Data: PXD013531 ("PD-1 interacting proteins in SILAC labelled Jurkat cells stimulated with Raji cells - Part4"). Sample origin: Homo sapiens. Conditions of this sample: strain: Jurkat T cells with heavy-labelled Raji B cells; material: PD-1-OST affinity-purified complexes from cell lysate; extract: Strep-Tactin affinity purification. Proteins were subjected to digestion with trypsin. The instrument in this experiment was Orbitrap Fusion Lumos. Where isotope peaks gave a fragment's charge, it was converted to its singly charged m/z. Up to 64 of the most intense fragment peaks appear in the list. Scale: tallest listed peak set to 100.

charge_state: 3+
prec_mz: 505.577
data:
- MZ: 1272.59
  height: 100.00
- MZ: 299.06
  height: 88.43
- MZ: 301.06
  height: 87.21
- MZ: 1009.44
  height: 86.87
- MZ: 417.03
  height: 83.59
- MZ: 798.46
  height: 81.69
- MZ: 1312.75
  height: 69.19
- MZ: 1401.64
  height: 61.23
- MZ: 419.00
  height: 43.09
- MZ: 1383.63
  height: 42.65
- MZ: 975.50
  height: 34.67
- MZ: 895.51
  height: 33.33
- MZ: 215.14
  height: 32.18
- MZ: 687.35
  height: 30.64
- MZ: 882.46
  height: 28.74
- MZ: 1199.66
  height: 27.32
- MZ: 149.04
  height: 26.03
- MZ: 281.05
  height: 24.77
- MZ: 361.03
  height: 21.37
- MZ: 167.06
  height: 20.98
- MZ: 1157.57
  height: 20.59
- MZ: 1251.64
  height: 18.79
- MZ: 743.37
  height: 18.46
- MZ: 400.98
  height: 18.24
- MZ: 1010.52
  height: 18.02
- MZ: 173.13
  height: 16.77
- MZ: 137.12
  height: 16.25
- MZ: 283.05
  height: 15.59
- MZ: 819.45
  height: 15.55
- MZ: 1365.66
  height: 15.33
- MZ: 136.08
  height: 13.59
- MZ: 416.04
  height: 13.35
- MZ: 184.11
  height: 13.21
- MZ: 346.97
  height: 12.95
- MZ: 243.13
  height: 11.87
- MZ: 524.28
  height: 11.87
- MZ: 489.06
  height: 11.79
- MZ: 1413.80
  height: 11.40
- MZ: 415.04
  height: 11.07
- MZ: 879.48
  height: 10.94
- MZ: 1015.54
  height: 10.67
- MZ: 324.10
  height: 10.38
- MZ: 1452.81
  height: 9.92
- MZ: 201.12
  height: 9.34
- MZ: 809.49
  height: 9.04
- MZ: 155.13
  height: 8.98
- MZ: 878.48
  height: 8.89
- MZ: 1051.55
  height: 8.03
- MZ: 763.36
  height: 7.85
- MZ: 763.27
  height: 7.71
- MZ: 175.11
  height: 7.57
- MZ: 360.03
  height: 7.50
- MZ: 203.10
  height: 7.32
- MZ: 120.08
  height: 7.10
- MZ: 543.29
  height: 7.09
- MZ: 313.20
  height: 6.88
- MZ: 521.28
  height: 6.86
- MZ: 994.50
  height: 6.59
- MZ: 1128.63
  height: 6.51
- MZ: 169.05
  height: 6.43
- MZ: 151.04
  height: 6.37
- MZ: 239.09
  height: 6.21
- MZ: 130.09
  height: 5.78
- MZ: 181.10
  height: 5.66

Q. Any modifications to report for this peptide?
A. Yes. Modification(s): a heavy SILAC label on K6 and a heavy SILAC label on K13.

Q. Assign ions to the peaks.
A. 1272.59 = y11, 1401.64 = y12, 1383.63 = y12-H2O, 215.14 = a2, 1157.57 = y10, 743.37 = y7, 137.12 = y1-H2O, 136.08 = imm. Y, 243.13 = b2, 879.48 = y8, 155.13 = y1, 543.29 = y5, 313.20 = y3, 994.50 = y9

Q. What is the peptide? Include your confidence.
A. LEDYDK(+8)AETEASK(+8) (99%)

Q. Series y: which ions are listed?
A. y1, y3, y5, y7, y8, y9, y10, y11 and y12.

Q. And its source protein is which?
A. Protein unc-45 homolog A (UNC45A, Q9H3U1), residues 71 to 83.

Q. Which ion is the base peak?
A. Assignment for m/z 1272.59: y11, i.e. the last 11 residues (DYDKAETEASK), charge 1+.

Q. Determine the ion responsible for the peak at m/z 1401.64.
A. Identity of m/z 1401.64: y12 - the last 12 residues (EDYDKAETEASK), charge 1+.